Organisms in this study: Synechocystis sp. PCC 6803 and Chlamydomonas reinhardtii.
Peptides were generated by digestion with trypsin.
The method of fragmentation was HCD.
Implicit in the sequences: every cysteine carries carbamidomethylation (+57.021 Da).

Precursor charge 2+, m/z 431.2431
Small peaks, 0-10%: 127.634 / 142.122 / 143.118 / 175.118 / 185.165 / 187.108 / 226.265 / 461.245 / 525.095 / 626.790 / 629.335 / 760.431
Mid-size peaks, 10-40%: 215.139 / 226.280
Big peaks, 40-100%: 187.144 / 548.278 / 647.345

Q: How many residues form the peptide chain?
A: 8 amino acid residues.

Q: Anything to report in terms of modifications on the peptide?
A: No, none to report.

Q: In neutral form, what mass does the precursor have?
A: 860.472 Da, the result of (m/z minus 1.00728) times 2.

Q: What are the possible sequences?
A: TIVSAQSR [high, 99%]

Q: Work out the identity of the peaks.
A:
- y1, 175.12
- internal-VS, 187.11
- a2, 187.14
- b2, 215.14
- y4, 461.25
- y5, 548.28
- y6-18, 629.34
- y6, 647.35
- y7, 760.43

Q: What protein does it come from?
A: DNA-directed RNA polymerase subunit beta'' (rpoC2, Q7PCJ6, Chlamydomonas reinhardtii), residues 340 to 347.

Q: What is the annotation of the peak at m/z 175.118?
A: What appears at m/z 175.118 is y1, namely the last residue (R), charge 1+.

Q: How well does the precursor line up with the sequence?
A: Compared with the calculated m/z (431.2431), the error amounts to +0.1 ppm.

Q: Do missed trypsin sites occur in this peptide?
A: Zero.